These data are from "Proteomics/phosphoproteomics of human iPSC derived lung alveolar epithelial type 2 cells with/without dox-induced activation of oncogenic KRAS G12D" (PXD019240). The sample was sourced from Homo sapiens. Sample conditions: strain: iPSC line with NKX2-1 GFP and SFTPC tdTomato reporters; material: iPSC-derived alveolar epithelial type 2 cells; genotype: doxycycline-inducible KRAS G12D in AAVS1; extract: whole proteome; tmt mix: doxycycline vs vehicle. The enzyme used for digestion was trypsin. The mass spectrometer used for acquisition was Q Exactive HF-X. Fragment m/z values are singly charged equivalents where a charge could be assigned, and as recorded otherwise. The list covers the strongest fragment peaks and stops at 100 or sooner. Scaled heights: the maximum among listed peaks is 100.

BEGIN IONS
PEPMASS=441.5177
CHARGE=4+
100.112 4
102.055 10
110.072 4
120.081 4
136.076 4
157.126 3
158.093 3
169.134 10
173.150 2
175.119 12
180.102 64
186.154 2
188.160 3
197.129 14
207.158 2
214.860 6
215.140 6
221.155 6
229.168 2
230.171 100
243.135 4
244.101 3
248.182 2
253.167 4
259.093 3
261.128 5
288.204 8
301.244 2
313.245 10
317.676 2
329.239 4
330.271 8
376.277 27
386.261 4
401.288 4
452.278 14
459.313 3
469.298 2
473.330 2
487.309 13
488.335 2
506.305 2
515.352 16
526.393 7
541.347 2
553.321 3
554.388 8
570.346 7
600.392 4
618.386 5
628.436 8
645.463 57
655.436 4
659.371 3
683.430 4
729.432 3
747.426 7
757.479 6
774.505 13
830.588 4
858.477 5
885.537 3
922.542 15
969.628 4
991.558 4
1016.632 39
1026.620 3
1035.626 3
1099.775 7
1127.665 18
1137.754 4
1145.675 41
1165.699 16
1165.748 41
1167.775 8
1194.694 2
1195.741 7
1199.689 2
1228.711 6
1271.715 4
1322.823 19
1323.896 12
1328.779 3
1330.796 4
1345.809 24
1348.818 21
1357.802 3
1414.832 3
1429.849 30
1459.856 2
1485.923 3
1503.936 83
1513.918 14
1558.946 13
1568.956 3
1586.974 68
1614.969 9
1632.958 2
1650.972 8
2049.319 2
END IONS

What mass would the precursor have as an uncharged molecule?
Multiplying (m/z − 1.00728) by 4 gives a neutral mass of 1762.042 Da.

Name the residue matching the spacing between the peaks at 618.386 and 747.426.
The spacing comes out at 129.040. That corresponds to glutamate (E), residue mass 129.043.

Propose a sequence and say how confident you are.
1) LM(+15.99)K(+229.16)ELEEIRK(+229.16) (near certain)

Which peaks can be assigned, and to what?
  230.171 cleaved tag
  645.463 y3
  1145.675 y7
  1016.632 y6
  376.277 y1
  1127.665 y7-H2O
  515.352 y2-NH3
  197.129 b2-CH4SO
  452.278 y5 2+
  774.505 y4
  102.055 imm. E
  628.436 y3-NH3
  554.388 b3-CH4SO
  747.426 b4
  757.479 y4-NH3
  618.386 b3
  261.128 b2
  683.430 b4-CH4SO
  600.392 int. K(+229.16)EL
  885.537 y5-H2O
  729.432 int. K(+229.16)ELE

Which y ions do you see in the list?
y1, y3, y4, y5, y6 and y7.

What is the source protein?
Ubiquitin-conjugating enzyme E2 L3 (UBE2L3, P68036), residues 7 to 16; number of other genes with the same peptide: 1.

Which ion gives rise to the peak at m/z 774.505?
The peak at m/z 774.505 is assigned to y4, which represents the last 4 residues (EIRK), charge 1+.